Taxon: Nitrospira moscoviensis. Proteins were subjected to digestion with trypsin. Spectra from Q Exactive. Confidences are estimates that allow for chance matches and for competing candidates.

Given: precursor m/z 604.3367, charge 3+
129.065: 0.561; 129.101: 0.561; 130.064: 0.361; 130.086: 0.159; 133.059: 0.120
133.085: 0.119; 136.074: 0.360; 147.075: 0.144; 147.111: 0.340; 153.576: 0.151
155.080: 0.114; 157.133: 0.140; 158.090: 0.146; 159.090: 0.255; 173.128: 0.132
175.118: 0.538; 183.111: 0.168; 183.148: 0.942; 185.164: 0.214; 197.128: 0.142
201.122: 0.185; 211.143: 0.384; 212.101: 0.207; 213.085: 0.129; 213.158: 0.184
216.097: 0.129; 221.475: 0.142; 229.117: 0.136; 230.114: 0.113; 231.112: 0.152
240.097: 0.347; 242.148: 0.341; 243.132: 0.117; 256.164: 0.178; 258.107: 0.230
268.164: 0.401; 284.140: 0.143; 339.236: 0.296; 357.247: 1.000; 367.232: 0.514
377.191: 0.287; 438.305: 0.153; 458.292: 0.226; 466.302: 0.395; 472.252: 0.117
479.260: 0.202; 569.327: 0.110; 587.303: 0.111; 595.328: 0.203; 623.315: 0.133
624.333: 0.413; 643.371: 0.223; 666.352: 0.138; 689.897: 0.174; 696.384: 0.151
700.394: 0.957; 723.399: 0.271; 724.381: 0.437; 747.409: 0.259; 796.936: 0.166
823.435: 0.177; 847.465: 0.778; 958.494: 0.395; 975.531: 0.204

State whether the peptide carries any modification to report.
No reportable modification.

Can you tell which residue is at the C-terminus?
K, that is, lysine.

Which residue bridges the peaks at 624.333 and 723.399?
The step is 99.066; valine (V) has residue mass 99.068 and matches it.

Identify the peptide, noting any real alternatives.
EQPIGVVLQFGGQTPLK
Assignment confidence: 0.99

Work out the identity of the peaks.
y1-H2O	129.101
y1-NH3	130.086
y1	147.111
a2	230.114
b2-H2O	240.097
internal GVV	256.164
b2	258.107
internal PIG	268.164
y3-H2O	339.236
y3	357.247
internal PIGV	367.232
y4	458.292
internal PIGVV	466.302
y9-H2O++	479.260
y5-NH3	569.327
b6	624.333
y6	643.371
y7	700.394
b7	723.399
y8	847.465
y9-NH3	958.494
y9	975.531

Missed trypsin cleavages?
Zero.

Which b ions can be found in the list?
b2, b6 and b7.

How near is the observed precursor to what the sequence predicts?
Calc. m/z 604.3402, error -5.9 ppm.